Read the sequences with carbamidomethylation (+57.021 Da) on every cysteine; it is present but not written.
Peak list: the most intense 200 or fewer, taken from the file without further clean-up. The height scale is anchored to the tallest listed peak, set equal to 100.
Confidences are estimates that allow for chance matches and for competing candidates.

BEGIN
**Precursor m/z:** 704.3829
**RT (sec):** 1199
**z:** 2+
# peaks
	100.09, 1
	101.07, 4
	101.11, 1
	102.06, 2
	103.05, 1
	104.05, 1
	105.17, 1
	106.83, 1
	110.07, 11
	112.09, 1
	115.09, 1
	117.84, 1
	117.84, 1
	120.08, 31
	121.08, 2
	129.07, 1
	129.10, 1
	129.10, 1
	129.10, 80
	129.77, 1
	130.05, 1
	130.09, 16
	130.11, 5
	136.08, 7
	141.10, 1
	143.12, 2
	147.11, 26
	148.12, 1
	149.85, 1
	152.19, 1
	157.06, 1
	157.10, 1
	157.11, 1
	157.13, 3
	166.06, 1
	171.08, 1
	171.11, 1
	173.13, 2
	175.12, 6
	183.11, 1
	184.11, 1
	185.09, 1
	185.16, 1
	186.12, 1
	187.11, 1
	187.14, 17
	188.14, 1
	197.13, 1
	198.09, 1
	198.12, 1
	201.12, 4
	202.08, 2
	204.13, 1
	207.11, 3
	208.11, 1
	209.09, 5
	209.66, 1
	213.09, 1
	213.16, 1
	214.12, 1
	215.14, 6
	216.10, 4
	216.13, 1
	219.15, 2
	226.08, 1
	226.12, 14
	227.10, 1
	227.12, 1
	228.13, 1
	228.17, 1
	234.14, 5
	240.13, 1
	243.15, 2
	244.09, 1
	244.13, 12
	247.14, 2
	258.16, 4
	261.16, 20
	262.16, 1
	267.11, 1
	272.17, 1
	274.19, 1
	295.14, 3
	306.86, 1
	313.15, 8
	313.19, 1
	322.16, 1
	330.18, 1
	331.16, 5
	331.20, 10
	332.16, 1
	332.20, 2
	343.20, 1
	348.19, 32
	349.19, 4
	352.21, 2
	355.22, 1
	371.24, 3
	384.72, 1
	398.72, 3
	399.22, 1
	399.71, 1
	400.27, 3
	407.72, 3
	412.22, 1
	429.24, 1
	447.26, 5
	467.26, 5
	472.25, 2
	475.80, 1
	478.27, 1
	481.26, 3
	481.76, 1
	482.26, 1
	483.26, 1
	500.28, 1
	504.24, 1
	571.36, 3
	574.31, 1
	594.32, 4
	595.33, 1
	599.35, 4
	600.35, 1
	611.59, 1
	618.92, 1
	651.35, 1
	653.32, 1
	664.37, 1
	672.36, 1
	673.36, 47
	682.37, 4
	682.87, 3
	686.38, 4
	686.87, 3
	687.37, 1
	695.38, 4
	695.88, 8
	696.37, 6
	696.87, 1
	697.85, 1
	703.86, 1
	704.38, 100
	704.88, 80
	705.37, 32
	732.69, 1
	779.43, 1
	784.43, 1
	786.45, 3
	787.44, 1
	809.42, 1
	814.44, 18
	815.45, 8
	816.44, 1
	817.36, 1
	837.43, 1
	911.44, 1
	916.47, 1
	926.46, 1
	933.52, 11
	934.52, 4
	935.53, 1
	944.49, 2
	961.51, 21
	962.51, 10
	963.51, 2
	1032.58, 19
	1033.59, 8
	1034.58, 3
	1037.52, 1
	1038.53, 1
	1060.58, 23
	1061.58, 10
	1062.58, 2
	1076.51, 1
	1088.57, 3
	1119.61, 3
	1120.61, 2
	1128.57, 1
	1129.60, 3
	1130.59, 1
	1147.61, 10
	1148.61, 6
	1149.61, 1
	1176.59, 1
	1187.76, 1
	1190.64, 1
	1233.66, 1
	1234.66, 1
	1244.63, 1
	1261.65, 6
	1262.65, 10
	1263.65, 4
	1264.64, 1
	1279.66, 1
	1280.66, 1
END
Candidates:
  TLREVSQFVSNK, 0.99
Modified residues: none
Formula: C61H102N18O20
Monoisotopic mass: 1406.7518 Da
Precursor error: -0.4 ppm
Explained intensity: 71%
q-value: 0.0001
Precursor neutral mass: 1406.751 Da
Residues whose order the peaks leave open: T1-L2
Annotated peaks:
* 704.38 = precursor++
* 129.10 = y1-H2O+
* 704.88 = precursor++ iso1
* 348.19 = y3+
* 120.08 = imm F
* 147.11 = y1+
* 1060.58 = b9+
* 961.51 = b8+
* 261.16 = y2+
* 1032.58 = a9+
* 814.44 = b7+
* 187.14 = a2+
* 130.09 = y1-NH3+
* 244.13 = y2-NH3+
* 933.52 = a8+
* 1061.58 = b9+ iso1
* 962.51 = b8+ iso1
* 1147.61 = b10+
* 695.88 = precursor-NH3++
* 815.45 = b7+ iso1
* 1033.59 = a9+ iso1
* 215.14 = b2+
* 1261.65 = b11+
* 1148.61 = b10+ iso1
* 331.16 = y3-NH3+
* 447.26 = y4+
* 686.38 = b6+
* 216.10 = internal SQ
* 101.07 = imm Q
* 934.52 = a8+ iso1
* 349.19 = y3+ iso1
* 599.35 = b5+
* 695.38 = precursor-H2O++
* 594.32 = y5+
* 407.72 = b7++
* 786.45 = a7+
* 398.72 = b7-H2O++
* 371.24 = b3+
* 1129.60 = b10-H2O+
* 571.36 = a5+
* 1119.61 = a10+
* 481.26 = b8++
* 247.14 = internal FV
* 243.15 = y2-H2O+
* 1120.61 = a10+ iso1
* 102.06 = imm E
* 202.08 = internal SN
* 944.49 = b8-NH3+
* 963.51 = b8+ iso2
* 1062.58 = b9+ iso2
* 219.15 = internal FV-CO
* 472.25 = b8-H2O++
* 121.08 = imm F iso1
* 112.09 = imm R-NH3
* 330.18 = y3-H2O+
* 809.42 = y7+
* 1233.66 = a11+
* 101.11 = imm K
* 787.44 = a7+ iso1
* 595.33 = y5+ iso1
* 1149.61 = b10+ iso2
* 148.12 = y1+ iso1
* 187.11 = internal VS
* 1176.59 = y10-NH3+
* 574.31 = b10++
* 500.28 = b4+
* 1037.52 = y9+
* 816.44 = b7+ iso2
* 1038.53 = y9+ iso1
* 1234.66 = a11+ iso1
* 399.22 = b7-H2O++ iso1
* 1244.63 = b11-NH3+
* 482.26 = b8++ iso2
* 481.76 = b8++ iso1
* 197.13 = b2-H2O+
* 262.16 = y2+ iso1
* 935.53 = a8+ iso2
* 429.24 = y4-H2O+
* 483.26 = b4-NH3+
* 600.35 = b5+ iso1
* 198.09 = internal SQ-H2O
* 332.16 = y3-NH3+ iso1
Probable co-eluting peptide: TIEHM(ox)TSLFPSK, 2+, precursor 703.85. Ions: y2+ 234.14, y3+ 331.20, y4+ 478.27, y7+ 779.43, y8+ 926.46, b9+ 1076.51

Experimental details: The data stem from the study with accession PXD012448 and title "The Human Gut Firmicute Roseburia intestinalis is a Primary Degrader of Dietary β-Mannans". Organism: Roseburia intestinalis L1-82. Sample details: strain: L1-82; genome: PRJNA30005; medium: YCFA with 0.5% glucose; time: mid-exponential phase. The proteins had been digested by trypsin. Fragmentation was carried out by HCD, with Q Exactive as the instrument.